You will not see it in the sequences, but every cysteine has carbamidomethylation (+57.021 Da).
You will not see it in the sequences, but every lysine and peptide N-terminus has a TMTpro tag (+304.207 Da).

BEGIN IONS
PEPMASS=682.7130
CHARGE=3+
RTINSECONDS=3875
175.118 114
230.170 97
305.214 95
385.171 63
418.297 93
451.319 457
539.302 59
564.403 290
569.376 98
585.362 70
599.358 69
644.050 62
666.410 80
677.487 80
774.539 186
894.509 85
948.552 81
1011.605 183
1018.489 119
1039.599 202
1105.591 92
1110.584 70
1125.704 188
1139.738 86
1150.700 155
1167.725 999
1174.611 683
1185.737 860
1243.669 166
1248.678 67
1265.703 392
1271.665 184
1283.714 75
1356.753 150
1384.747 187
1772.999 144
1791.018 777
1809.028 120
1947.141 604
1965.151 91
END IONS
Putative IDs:
1. RVAGGSGSES[Phospho]PLLK | 85%
Elemental formula: C73[13C]14H151N20[15N]4O29P
Theoretical neutral mass: 2045.1168 Da
Error: +0.2 ppm
Intensity explained: 26%
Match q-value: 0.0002
From protein: Phosphatidylserine synthase 2 (Ptdss2, Q9Z1X2)
Labelled peaks: 305.214 (cleaved tag), 451.319 (y1+), 564.403 (y2+), 677.487 (y3+), 774.539 (y4+), 1105.591 (b9+), 1174.611 (b10-H3PO4+), 1271.665 (b11-H3PO4+), 1384.747 (b12-H3PO4+)

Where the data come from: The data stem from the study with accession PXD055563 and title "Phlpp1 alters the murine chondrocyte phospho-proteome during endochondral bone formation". Material from Mus musculus was analysed. The sample: material: chondrocytes; extract: phosphopeptide enriched (Fe-NTA); fraction: 01. Digest: trypsin. What were the spectra measured on? Orbitrap Fusion Lumos.